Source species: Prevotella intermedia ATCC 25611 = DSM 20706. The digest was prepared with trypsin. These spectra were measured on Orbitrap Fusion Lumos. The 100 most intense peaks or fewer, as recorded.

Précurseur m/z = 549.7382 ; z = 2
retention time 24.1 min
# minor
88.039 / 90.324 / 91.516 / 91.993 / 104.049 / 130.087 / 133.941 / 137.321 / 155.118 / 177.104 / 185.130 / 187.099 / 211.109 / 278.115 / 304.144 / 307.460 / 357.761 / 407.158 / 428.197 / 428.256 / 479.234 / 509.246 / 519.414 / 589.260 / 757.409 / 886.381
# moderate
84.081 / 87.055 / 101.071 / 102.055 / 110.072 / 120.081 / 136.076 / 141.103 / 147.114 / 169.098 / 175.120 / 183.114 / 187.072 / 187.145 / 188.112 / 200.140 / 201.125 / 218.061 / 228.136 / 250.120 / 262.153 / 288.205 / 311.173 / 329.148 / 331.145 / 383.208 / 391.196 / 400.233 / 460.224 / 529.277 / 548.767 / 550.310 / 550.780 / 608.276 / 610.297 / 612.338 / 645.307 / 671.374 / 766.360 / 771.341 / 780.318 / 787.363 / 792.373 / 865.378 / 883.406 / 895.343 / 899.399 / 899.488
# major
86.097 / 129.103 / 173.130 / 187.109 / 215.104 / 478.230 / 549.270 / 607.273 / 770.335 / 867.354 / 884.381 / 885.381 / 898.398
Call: DVNYESESR
Certainty: 99%
Other possibilities: none in contention
Chemical formula: C44H67N13O20; Mass error: -0.6 ppm; Share of listed intensity explained: 51%; Backbone bonds with an ion: 7 of 8; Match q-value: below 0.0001; Observed mass: 1097.462 Da; Order not fixed by the main ion series: D1-V2
Interpreted peaks: imm. N = 87.055, a1 = 88.039, imm. E = 102.055, imm. Y = 136.076, y1 = 175.120, a2 = 187.109, a2 M+1 = 188.112, b2 = 215.104, internal-NY-CO = 250.120, y2 = 262.153, internal-NY = 278.115, b3 = 329.148, y3 = 391.196, internal-NYE = 407.158, y4 = 478.230, y4 M+1 = 479.234, y5-H2O = 589.260, y5 = 607.273, y5 M+1 = 608.276, y6 = 770.335, y6 M+1 = 771.341, y7-NH3 = 867.354, y7 = 884.381, y7 M+1 = 885.381, y7 M+2 = 886.381